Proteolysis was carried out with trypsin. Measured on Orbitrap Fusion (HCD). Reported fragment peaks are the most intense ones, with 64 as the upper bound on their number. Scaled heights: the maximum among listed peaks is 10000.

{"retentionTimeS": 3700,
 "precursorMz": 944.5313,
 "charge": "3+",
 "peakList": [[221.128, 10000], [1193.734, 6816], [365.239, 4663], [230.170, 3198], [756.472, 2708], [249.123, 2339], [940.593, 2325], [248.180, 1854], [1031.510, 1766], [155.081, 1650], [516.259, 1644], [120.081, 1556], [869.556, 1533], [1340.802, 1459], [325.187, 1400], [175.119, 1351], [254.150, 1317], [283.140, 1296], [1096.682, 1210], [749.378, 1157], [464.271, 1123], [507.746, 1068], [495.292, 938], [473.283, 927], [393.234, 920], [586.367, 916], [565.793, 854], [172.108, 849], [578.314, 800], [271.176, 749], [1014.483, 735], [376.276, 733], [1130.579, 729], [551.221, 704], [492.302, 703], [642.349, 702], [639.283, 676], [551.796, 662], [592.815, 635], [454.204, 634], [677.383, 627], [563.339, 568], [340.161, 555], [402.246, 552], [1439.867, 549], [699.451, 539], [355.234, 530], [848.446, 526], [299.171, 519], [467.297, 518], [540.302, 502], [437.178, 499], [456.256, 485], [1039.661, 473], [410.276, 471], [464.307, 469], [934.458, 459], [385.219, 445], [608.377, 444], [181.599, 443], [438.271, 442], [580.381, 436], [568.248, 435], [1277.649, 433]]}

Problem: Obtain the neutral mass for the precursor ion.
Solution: 2830.572 Da, the result of (m/z minus 1.00728) times 3.

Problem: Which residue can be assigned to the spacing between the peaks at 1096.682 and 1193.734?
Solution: Gap: 97.052 | Match: proline (P) | Residue mass: 97.053

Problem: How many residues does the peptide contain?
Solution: A total of 26 residues.

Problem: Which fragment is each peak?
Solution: 175.119 (y1), 402.246 (y4), 473.283 (y5), 586.367 (y6), 699.451 (y7), 756.472 (y8), 869.556 (y9), 940.593 (y10), 1039.661 (y11), 1096.682 (y12), 1193.734 (y13), 1340.802 (y14), 1439.867 (y15), 271.176 (y2-NH3), 385.219 (y4-NH3), 456.256 (y5-NH3), 254.150 (internal PGV), 283.140 (internal PGQ), 299.171 (internal IAGG), 325.187 (internal PGVA), 340.161 (internal PGQG), 355.234 (internal ALGI), 438.271 (internal PGVAL), 454.204 (internal PGQGN), 495.292 (internal PGVALG), 568.248 (internal PGQGNN), 120.081 (Imm-F), 230.170 (cleaved tag)

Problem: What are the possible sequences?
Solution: (tmt)-TFIPGQGNNAYVFPGVALGIIAGGIR
Chance of being right: 99%

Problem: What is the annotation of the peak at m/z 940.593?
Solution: m/z 940.593 represents y10, namely the last 10 residues (ALGIIAGGIR), charge 1+.

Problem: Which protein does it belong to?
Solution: Malic enzyme (Me3, A0A0G2K4C6), residues 535 to 560; number of other genes with the same peptide: 1.

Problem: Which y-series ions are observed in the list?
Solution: y1, y4, y5, y6, y7, y8, y9, y10, y11, y12, y13, y14 and y15.